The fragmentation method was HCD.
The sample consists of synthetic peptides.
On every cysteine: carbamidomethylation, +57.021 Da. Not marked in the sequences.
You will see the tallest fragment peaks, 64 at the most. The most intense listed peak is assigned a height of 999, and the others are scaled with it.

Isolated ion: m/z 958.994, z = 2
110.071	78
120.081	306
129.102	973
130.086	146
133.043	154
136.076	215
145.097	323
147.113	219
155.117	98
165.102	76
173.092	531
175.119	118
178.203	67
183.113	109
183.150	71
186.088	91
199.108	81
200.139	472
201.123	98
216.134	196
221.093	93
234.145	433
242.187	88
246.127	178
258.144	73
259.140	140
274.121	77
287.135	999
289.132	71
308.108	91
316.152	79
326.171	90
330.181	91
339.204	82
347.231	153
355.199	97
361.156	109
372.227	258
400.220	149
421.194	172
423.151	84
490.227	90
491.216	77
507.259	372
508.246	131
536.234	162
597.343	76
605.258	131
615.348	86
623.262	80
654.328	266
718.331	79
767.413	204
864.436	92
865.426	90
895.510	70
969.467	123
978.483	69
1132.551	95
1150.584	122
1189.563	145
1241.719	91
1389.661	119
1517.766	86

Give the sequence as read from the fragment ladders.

The precursor m/z of 958.994 at charge 2+ translates to a neutral mass of 1915.973 Da.

Start at 19.018 (water plus a proton) and follow the y series from the C-terminus:
y1 147.113: +128.095 = K
y2 234.145: +87.032 = S
y3 347.231: +113.086 = L/I
y4 507.259: +160.028 = C(+57.02)
y5 654.328: +147.069 = F
y6 767.413: +113.085 = L/I
y8 969.467: +202.054 = tentatively D + S, order unknown
y10 1189.563: +220.096 = tentatively G + Y, order unknown
y12 1389.661: +200.098 = tentatively A + E, or L/I + S, or T + V, order unknown
y13 1517.766: +128.105 = K
Interval from the last y ion to the full peptide (MH+): 399.21 = a gap (residues unknown)

b ladder from the N-terminus, baseline proton = 1.007:
b2 173.092: +172.085 = tentatively A + T, order unknown
b3 287.135: +114.043 = N
b4 400.220: +113.085 = L/I
b6 615.348: +215.128 = tentatively K + S, order unknown
b(n) 1150.584: +535.236 = a gap (residues unknown)

b 615.348 plus y 1389.661 differs from the neutral mass plus two protons by 87.02 = S
b 615.348 plus y 1189.563 differs from the neutral mass plus two protons by 113.08 = L/I

The steps fix {172.085}NLKSL{220.096}{202.054}LFCLSK, where a mass stands for residues that they leave open. Mass does not tell L from I, so L stands for either.

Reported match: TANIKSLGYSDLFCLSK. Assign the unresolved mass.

The gap of 172.085 is TA, calculated 172.085.
The gap of 220.096 is GY, calculated 220.085.
The gap of 202.054 is SD, calculated 202.059.
Peptide mass: 1915.971 Da (calculated).

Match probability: 99%
Labelled peaks: 120.081: imm F | 129.102: y1-H2O+ | 130.086: y1-NH3+ | 133.043: imm C(cam) | 136.076: imm Y | 145.097: a2+ | 147.113: y1+ | 173.092: b2+ | 183.113: internal SL-H2O | 186.088: internal AN | 201.123: internal SL | 216.134: y2-H2O+ | 221.093: internal GY | 234.145: y2+ | 242.187: internal IK | 246.127: internal CL-CO | 258.144: internal SLG | 259.140: a3+ | 274.121: internal CL | 287.135: b3+ | 308.108: internal FC | 316.152: internal SDL | 347.231: y3+ | 361.156: internal CLS | 372.227: a4+ | 400.220: b4+ | 421.194: internal LFC | 423.151: internal GYSD | 490.227: y4-NH3+ | 507.259: y4+ | 597.343: b6-H2O+ | 615.348: b6+ | 654.328: y5+ | 767.413: y6+ | 864.436: y7-H2O+ | 865.426: y7-NH3+ | 969.467: y8+ | 1132.551: y9+ | 1150.584: b11+ | 1189.563: y10+ | 1389.661: y12+ | 1517.766: y13+